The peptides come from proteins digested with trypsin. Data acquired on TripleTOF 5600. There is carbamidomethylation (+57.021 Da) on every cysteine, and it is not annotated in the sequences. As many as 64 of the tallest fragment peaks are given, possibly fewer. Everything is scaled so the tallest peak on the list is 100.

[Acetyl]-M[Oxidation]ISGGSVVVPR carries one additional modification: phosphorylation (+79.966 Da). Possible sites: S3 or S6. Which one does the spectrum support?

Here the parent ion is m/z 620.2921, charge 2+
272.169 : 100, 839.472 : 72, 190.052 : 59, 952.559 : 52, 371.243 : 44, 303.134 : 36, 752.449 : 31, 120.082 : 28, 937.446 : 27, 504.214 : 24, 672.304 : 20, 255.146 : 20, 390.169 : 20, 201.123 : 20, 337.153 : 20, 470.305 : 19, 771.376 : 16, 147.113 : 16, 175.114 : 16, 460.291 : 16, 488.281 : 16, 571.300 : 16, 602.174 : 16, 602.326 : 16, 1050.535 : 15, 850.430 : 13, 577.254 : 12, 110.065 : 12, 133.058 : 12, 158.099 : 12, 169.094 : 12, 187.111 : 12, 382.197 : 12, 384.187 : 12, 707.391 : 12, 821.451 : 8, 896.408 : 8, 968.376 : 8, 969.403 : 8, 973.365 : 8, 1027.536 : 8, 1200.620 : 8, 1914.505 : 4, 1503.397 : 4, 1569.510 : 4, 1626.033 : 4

Localization to S6 is in line with b3 at 390.169, b5 at 504.214 and y8 at 850.430; localization to S3 is not. The modified site is S6, giving [Acetyl]-M[Oxidation]ISGGS[Phospho]VVVPR.

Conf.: very high
Peak labels: y2 = 272.169 | y3 = 371.243 | y4 = 470.305 | y8 = 850.430 | y9 = 937.446 | y10 = 1050.535 | b1 = 190.052 | b2 = 303.134 | b3 = 390.169 | b5 = 504.214 | y2-NH3 = 255.146 | y8-H3PO4 = 752.449 | y9-H3PO4 = 839.472 | y10-H3PO4 = 952.559 | b7-H3PO4 = 672.304 | b8-H3PO4 = 771.376 | p-H3PO4^2+ = 571.300 | internal-IS = 201.123